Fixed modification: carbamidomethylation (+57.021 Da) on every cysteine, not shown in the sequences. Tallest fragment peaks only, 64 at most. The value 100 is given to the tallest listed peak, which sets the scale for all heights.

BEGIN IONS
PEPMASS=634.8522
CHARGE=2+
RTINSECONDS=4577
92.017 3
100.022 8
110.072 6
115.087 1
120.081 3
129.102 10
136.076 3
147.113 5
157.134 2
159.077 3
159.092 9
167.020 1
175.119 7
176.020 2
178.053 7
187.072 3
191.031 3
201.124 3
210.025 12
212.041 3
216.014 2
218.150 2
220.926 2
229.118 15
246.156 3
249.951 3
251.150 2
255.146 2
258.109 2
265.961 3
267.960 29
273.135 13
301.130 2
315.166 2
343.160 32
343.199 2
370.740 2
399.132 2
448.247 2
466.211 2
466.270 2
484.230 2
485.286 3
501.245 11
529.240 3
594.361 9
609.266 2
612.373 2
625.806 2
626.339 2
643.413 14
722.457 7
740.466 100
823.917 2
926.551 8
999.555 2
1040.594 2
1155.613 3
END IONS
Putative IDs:
  LDNWPPASLKK, probability 0.99
Molecular formula: C59H93N15O16 | Calculated mass: 1267.6925 Da | From protein: DNA-directed RNA polymerase subunit alpha (rpoA, O52760) | Precursor neutral mass: 1267.690 Da
Assignments: 129.102 -> y1-H2O; 147.113 -> y1; 159.077 -> int AS; 159.092 -> imm. W; 201.124 -> a2; 229.118 -> b2; 273.135 -> int NW-CO; 301.130 -> int NW; 315.166 -> a3; 343.160 -> b3; 370.740 -> y7^2+; 501.245 -> a4; 529.240 -> b4; 594.361 -> int PPASLK; 609.266 -> b5-NH3; 626.339 -> precursor-NH3^2+; 643.413 -> y6; 722.457 -> y7-H2O; 740.466 -> y7; 926.551 -> y8; 1040.594 -> y9; 1155.613 -> y10

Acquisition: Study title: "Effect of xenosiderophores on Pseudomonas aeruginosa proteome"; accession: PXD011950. Sample source (organism): Pseudomonas aeruginosa PAO1. Digestion: trypsin. Instrument: Q Exactive.